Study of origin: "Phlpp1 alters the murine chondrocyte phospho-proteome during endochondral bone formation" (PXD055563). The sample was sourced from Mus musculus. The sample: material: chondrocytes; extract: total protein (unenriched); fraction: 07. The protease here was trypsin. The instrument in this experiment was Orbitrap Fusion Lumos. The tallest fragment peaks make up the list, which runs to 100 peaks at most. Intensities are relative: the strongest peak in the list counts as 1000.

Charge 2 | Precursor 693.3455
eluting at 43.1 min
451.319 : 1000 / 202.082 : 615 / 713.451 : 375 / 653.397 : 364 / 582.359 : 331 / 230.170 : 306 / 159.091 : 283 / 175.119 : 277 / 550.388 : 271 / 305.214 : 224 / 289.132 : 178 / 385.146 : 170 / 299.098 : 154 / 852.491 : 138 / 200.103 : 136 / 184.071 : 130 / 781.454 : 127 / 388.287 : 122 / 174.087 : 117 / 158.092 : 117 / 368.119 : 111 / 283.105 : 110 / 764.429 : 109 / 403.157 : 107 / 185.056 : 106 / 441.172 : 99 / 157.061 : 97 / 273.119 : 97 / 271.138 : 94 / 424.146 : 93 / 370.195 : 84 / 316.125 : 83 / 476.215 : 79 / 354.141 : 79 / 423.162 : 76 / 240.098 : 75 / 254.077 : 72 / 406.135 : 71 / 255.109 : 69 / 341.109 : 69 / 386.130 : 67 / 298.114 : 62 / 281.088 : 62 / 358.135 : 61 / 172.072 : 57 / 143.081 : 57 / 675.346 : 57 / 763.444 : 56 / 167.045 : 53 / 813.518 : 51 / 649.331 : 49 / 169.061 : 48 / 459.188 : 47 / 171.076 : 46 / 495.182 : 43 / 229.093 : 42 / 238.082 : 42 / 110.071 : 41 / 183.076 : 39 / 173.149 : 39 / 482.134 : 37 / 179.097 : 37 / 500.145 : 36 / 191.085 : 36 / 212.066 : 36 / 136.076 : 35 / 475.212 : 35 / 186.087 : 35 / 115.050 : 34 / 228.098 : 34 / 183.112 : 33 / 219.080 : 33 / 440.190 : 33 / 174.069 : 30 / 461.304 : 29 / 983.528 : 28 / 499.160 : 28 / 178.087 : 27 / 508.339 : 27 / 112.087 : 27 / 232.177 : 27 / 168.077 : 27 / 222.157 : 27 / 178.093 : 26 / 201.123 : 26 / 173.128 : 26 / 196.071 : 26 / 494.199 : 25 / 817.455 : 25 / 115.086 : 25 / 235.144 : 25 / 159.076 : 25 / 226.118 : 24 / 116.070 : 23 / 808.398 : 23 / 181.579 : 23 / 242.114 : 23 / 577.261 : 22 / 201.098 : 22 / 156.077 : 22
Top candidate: SNNSMAQAMK(tmtpro)
ID confidence: 99%
Close rivals: n/a
Molecular formula: C49[13C]7H97N15[15N]2O19S2
Mass error: +0.1 ppm
Matched intensity: 44%
Bond coverage: 8 of 9
Protein match: Charged multivesicular body protein 2a (Chmp2a, Q9DB34)
Residues: 95-104
Precursor neutral mass: 1384.676 Da
Peak labels: 174.087 [a2], 184.071 [b2-H2O], 185.056 [b2-NH3], 202.082 [b2], 271.138 [int. AQA], 298.114 [b3-H2O], 299.098 [b3-NH3], 305.214 [cleaved tag], 316.125 [b3], 385.146 [b4-H2O], 386.130 [b4-NH3], 403.157 [b4], 451.319 [y1], 582.359 [y2], 653.397 [y3], 763.444 [y4-H2O], 764.429 [y4-NH3], 781.454 [y4], 852.491 [y5], 983.528 [y6]